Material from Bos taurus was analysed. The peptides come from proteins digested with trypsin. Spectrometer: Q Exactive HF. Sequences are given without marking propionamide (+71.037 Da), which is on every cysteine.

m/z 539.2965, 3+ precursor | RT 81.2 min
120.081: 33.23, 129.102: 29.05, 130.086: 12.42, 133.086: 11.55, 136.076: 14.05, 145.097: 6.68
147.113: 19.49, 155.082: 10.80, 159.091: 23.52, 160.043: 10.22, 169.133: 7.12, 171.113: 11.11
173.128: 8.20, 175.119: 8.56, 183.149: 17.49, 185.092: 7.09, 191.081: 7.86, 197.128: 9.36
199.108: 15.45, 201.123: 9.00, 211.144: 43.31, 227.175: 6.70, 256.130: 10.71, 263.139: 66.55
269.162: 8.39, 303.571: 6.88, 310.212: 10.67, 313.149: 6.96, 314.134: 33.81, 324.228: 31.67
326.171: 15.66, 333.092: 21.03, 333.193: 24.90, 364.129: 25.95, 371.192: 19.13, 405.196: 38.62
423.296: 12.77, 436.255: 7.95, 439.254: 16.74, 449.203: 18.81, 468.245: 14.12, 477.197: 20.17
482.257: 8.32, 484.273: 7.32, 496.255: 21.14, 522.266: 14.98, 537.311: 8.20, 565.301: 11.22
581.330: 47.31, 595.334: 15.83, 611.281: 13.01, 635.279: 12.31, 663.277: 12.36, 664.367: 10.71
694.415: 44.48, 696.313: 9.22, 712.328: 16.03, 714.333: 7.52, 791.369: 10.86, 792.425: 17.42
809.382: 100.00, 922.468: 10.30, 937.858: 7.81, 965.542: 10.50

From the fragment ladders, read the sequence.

Precursor m/z = 539.2965, charge = 3+, neutral mass = 1614.868 Da.

From a start of water plus a proton (19.018), the y ions read from the C-terminal end:
y1 147.113: +128.095 = K
y2 333.193: +186.080 = W
y3 496.255: +163.062 = Y
y4 611.281: +115.026 = D
y5 712.328: +101.047 = T
y6 809.382: +97.054 = P
y7 922.468: +113.086 = L/I
Going from the last y ion to the whole peptide (MH+): 693.41 = unidentified residues

b-ion ladder, read starting at the N-terminus, from a single proton (1.007):
b(n) 371.192: +370.185 = unidentified residues
b(n) 468.245: +97.053 = P
b(n) 581.330: +113.085 = L/I
b(n) 694.415: +113.085 = L/I

Result: (370.185 Da)PLLLPTDYWK, incomplete where a mass is shown. L is written for L/I.

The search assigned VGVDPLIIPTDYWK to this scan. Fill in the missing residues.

VGVD weighs 370.185, for the gap of 370.185.
Calculated mass 1614.866 Da; observed 1614.868 Da.

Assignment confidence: almost certain, 99%
Assignments: a2 = 129.10, y1-NH3 = 130.09, imm. Y = 136.08, y1 = 147.11, imm. W = 159.09, internal PLI = 324.23, internal DPL = 326.17, y2 = 333.19, b4 = 371.19, y6++ = 405.20, internal DPLI = 439.25, b5 = 468.25, internal PTDY = 477.20, y3 = 496.26, b6 = 581.33, y4 = 611.28, internal PTDYW = 663.28, b7 = 694.42, y5 = 712.33, y6-H2O = 791.37, y6 = 809.38, y7 = 922.47
Probable second peptide in the scan: DPTEVTAIGAVEAAFK [z=3] - b3 = 314.13, y4 = 436.26, y5 = 565.30, y6 = 664.37, b7 = 714.33, y8 = 792.43